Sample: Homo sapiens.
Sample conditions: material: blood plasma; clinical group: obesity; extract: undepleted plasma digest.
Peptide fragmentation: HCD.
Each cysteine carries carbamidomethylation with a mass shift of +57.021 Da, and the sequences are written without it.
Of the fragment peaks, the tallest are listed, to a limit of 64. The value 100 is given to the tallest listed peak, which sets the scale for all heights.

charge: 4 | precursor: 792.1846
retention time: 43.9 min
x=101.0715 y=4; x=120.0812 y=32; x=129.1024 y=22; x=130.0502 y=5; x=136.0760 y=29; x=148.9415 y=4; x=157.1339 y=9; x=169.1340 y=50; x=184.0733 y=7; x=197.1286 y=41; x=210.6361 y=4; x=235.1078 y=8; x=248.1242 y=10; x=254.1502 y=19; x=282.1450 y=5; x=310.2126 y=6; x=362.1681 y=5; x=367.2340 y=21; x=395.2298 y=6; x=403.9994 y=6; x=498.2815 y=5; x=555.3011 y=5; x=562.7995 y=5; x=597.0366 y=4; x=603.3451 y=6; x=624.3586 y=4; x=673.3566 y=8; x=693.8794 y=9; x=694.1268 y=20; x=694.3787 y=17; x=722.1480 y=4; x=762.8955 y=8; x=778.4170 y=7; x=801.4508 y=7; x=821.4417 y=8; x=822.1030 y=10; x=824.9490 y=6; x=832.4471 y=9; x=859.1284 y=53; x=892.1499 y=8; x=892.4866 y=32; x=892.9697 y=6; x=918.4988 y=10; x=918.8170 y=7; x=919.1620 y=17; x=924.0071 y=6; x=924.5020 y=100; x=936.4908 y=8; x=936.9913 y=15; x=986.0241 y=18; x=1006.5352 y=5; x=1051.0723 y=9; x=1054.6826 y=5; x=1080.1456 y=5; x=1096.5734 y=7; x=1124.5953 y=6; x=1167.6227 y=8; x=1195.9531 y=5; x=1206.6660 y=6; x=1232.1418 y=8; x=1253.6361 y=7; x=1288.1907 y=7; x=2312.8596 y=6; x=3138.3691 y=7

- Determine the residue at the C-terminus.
  It is glutamine (Q).

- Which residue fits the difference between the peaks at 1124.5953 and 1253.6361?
  Spacing 129.0408 -> glutamate (E), residue mass 129.0426.

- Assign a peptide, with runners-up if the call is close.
  (pyro)-QGLLPVLESFKVSFLSALEEYTKKLNTQ, probability 99%

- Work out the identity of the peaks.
  924.5020 = y24+++; 859.1284 = y22+++; 169.1340 = int(PV-CO); 197.1286 = int(PV); 120.0812 = imm(F); 136.0760 = imm(Y); 367.2340 = a4; 254.1502 = a3; 986.0241 = y17++; 936.9913 = y16++ isotope; 248.1242 = y2; 892.1499 = y23+++; 673.3566 = int(PVLESF); 762.8955 = y13++; 1167.6227 = b21++; 936.4908 = y16++; 821.4417 = y21+++; 235.1078 = int(SF); 1288.1907 = y22++; 1253.6361 = y10; 778.4170 = y20+++; 1124.5953 = y9; 395.2298 = b4; 892.9697 = y15++; 603.3451 = y5; 310.2126 = int(LPV); 562.7995 = y9++; 498.2815 = y8++; 130.0502 = y1-NH3; 282.1450 = b3; 362.1681 = y3; 101.0715 = imm(Q)

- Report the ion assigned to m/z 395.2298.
  The signal at m/z 395.2298 is annotated b4: the first 4 residues (QGLL), charge 1+.

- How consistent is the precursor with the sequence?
  Compared with the calculated m/z (792.1825), the error amounts to +2.6 ppm.